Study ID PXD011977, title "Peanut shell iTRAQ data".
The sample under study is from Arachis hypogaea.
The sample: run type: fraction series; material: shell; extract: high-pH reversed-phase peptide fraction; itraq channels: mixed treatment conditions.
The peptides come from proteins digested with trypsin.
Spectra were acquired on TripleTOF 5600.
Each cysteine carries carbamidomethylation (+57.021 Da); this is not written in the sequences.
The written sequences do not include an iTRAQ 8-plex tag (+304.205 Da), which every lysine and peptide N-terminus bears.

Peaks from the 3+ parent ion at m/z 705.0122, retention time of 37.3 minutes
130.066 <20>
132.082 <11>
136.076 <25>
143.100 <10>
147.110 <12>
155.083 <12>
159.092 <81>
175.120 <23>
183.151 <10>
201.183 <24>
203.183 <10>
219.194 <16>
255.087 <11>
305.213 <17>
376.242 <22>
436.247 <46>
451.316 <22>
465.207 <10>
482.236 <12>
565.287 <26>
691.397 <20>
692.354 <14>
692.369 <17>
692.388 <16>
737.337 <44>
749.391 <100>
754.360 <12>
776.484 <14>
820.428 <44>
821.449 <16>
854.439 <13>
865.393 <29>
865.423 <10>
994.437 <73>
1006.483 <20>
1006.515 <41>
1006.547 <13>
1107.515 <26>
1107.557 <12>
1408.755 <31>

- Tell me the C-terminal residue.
  R (arginine).

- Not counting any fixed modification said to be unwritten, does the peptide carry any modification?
  No, none.

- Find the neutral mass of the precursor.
  2112.015 Da, which is the difference m/z − 1.00728 multiplied by 3.

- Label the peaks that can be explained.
  y1 +R: 175.120
y4 +SGY: 482.236
y6 +PL: 692.369
y7 +G: 749.391
y8 +A: 820.428
y9 +W: 1006.515
b1 +M: 436.247
b2 +E: 565.287
b4 +GD: 737.337
b5 +Q: 865.393
b6 +E: 994.437
b7 +I: 1107.515
y4-NH3: 465.207
immonium Y: 136.076
immonium W: 159.092
intact tag: 305.213

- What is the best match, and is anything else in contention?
  MEGDQEIWAGPLSGYR (99%)

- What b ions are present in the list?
  b1, b2, b4, b5, b6 and b7.

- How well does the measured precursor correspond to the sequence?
  A theoretical m/z of 705.0157 puts the error at -5.0 ppm.